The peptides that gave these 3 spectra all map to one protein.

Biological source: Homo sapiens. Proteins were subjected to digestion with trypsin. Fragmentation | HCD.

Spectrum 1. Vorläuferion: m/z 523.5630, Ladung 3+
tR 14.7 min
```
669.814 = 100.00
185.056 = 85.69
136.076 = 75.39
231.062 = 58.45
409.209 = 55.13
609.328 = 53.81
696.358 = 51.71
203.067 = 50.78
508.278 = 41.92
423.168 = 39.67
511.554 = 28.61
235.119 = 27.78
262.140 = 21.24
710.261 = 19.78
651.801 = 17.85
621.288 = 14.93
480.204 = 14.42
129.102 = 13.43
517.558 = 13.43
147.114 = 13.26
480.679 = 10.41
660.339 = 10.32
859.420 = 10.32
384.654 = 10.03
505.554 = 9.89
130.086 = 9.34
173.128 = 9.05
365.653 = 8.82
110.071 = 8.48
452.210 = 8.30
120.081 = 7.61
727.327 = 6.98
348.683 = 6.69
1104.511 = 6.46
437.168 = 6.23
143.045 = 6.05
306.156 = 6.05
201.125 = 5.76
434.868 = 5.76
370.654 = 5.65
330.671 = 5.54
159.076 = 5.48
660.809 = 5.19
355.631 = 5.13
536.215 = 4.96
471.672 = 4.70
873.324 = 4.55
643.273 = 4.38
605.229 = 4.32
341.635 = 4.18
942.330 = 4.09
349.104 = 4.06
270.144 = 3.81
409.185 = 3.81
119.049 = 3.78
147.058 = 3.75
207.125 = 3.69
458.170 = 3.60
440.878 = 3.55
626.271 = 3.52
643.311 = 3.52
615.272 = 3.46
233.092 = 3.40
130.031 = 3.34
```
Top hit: DDPHAC(pam)YSTVFDK (90%)
Peak annotations: 147.114: y1, 262.140: y2, 409.209: y3, 508.278: y4, 609.328: y5, 696.358: y6, 348.683: y6(2+), 859.420: y7, 1104.511: y9, 621.288: y10(2+), 669.814: y11(2+), 727.327: y12(2+), 231.062: b2, 233.092: b4(2+), 536.215: b5, 710.261: b6, 355.631: b6(2+), 873.324: b7, 437.168: b7(2+), 480.679: b8(2+), 129.102: y1-H2O, 130.086: y1-NH3, 660.809: y11-H2O(2+), 471.672: b8-H2O(2+), 203.067: a2, 517.558: precursor-H2O(3+), 173.128: internal TV-CO, 201.125: internal TV, 207.125: internal PH-CO, 235.119: internal PH, 306.156: internal PHA, 480.204: internal PHAC(pam), 643.273: internal PHAC(pam)Y, 110.071: imm H, 120.081: imm F, 136.076: imm Y

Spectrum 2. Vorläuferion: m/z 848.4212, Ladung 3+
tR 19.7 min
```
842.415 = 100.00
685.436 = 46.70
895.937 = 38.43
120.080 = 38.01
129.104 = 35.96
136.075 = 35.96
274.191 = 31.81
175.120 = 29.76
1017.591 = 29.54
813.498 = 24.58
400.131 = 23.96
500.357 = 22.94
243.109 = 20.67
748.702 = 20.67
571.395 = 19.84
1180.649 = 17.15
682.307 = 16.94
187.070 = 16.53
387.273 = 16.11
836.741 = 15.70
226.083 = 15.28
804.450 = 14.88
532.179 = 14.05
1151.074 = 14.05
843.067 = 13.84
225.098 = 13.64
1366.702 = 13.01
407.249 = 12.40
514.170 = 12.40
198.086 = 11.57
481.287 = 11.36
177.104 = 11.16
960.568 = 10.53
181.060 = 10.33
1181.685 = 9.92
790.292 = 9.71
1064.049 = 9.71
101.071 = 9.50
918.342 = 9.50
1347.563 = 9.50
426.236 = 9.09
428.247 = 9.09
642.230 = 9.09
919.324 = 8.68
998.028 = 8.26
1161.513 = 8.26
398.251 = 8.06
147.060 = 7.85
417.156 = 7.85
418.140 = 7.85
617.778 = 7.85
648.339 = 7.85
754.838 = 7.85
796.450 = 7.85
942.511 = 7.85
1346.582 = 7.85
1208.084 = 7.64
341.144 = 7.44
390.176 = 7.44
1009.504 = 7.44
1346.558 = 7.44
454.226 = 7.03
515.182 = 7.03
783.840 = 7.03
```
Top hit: QNC(pam)DQFEKLGEYGFQNALIVR (90%)
Peak annotations: 175.120: y1, 274.191: y2, 387.273: y3, 500.357: y4, 571.395: y5, 685.436: y6, 813.498: y7, 407.249: y7(2+), 960.568: y8, 1017.591: y9, 1180.649: y10, 1366.702: y12, 804.450: y14(2+), 942.511: y16(2+), 1064.049: y18(2+), 1151.074: y19(2+), 1208.084: y20(2+), 243.109: b2, 417.156: b3, 532.179: b4, 617.778: b10(2+), 682.307: b11(2+), 998.028: y17-NH3(2+), 225.098: b2-H2O, 226.083: b2-NH3, 400.131: b3-NH3, 514.170: b4-H2O, 642.230: b5-H2O, 790.292: b6-NH3, 918.342: b7-H2O, 919.324: b7-NH3, 1346.558: b11-NH3, 754.838: b12-H2O(2+), 783.840: b13-NH3(2+), 101.071: a1, 842.415: precursor-H2O(3+), 187.070: internal GE, 390.176: internal FQN, 418.140: internal C(pam)DQ, 120.080: imm F, 136.075: imm Y, 1347.563: b11-NH3 13C

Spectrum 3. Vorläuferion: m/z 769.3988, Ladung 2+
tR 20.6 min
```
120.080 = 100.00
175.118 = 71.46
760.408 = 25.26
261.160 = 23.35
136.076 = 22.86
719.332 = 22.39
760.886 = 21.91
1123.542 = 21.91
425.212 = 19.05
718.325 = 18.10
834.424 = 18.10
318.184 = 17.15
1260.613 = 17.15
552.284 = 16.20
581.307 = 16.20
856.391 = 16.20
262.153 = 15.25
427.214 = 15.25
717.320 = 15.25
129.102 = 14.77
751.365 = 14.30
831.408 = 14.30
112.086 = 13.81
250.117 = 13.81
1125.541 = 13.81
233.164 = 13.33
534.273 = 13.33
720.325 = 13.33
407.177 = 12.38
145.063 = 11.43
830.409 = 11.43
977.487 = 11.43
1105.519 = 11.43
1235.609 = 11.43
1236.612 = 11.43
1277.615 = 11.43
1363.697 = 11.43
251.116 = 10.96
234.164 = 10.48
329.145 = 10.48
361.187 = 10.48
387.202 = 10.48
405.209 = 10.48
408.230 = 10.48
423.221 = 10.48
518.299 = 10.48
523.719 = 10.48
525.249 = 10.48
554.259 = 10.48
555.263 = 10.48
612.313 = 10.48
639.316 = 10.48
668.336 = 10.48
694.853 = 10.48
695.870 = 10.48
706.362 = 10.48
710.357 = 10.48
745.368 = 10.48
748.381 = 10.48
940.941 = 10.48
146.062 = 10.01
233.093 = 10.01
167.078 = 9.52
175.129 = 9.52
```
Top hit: FLGSFLYEYSRR (99%)
Peak annotations: 175.118: y1, 581.307: y4, 710.357: y5, 1277.615: y10, 639.316: y10(2+), 695.870: y11(2+), 261.160: b2, 318.184: b3, 405.209: b4, 552.284: b5, 856.391: y6-NH3, 1260.613: y10-NH3, 387.202: b4-H2O, 534.273: b5-H2O, 233.164: a2, 760.886: precursor-NH3(2+), 112.086: imm R-NH3, 120.080: imm F, 136.076: imm Y

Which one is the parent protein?
Albumin (ALB, P02769, Bos taurus).

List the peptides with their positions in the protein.
FLGSFLYEYSRR (349-360), DDPHACYSTVFDK (387-399), QNCDQFEKLGEYGFQNALIVR (413-433).

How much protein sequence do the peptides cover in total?
46/607 residues (8%).